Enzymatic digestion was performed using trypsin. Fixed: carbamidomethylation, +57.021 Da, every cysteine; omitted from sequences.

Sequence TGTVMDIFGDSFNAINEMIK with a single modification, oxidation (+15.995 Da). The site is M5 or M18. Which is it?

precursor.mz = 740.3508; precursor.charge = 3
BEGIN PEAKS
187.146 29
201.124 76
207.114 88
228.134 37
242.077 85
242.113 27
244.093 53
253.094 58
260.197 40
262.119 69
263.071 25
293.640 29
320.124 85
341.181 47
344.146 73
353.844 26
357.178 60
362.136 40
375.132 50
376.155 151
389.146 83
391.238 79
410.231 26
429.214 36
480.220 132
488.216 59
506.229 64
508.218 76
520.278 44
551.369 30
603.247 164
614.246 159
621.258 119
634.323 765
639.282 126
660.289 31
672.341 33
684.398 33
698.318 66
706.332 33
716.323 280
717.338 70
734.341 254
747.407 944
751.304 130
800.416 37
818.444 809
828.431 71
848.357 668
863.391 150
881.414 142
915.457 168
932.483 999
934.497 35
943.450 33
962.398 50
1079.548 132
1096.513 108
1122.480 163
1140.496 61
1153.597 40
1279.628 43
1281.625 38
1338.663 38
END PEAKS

What is seen for y6 at 747.407, y7 at 818.444 and y8 at 932.483 fits M5 and does not fit M18. Modified at M5: TGTVM[Oxidation]DIFGDSFNAINEMIK.

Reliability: 0.99
Fragment annotation:
ion	m/z
y2	260.197
y3	391.238
y4	520.278
y5	634.323
y6	747.407
y7	818.444
y8	932.483
y9	1079.548
y11	1281.625
b5	506.229
b6	621.258
b7	734.341
b8	881.414
b11	1140.496
y8-NH3	915.457
b3-H2O	242.113
b4-H2O	341.181
b5-H2O	488.216
b6-H2O	603.247
b7-H2O	716.323
b8-H2O	863.391
b11-H2O	1122.480
int(TV)	201.124
int(IN)	228.134
int(NE)	244.093
int(FN)	262.119
int(M[Oxidation]D)	263.071
int(FGD)	320.124
int(INE)	357.178
int(VM[Oxidation]D)	362.136
int(NEM)	375.132
int(M[Oxidation]DI)	376.155